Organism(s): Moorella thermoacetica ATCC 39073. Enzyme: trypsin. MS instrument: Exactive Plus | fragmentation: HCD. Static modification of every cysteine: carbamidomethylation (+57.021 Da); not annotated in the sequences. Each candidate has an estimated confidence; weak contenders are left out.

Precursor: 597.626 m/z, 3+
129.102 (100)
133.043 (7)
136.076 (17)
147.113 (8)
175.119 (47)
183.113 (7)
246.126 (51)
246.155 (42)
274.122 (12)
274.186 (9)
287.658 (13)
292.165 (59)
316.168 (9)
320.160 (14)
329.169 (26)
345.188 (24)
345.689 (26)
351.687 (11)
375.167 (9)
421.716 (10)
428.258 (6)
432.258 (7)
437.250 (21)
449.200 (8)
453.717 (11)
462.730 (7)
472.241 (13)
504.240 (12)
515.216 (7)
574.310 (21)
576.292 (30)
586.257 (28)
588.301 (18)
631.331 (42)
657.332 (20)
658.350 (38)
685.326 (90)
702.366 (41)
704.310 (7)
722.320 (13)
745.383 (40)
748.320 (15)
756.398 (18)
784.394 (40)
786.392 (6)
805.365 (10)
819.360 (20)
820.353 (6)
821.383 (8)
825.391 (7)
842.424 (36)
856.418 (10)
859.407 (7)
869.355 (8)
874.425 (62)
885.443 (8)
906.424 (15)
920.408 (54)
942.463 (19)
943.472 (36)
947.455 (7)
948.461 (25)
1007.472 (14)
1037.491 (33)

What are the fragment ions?
175.119 y1 | 274.186 y2 | 437.250 y3 | 574.310 y4 | 287.658 y4++ | 631.331 y5 | 316.168 y5++ | 702.366 y6 | 351.687 y6++ | 906.424 y8 | 453.717 y8++ | 1007.472 y9 | 504.240 y9++ | 515.216 b5 | 586.257 b6 | 685.326 b7 | 784.394 b8 | 885.443 b9 | 942.463 b10 | 842.424 y8-CH4SO | 421.716 y8-CH4SO++ | 943.472 y9-CH4SO | 472.241 y9-CH4SO++ | 462.730 b10-H2O++ | 657.332 a7 | 756.398 a8 | 576.292 precursor-CH4SO+++ | 136.076 Y immonium

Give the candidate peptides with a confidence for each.
AGDRDAVVTGM[Oxidation]AGHYVR (99%)

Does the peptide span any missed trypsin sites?
1; cleavage was missed after R4.

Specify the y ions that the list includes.
y1, y2, y3, y4, y5, y6, y8 and y9.

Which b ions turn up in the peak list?
b5, b6, b7, b8, b9 and b10.

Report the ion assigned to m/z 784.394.
Identity of m/z 784.394: b8 - the first 8 residues (AGDRDAVV), charge 1+.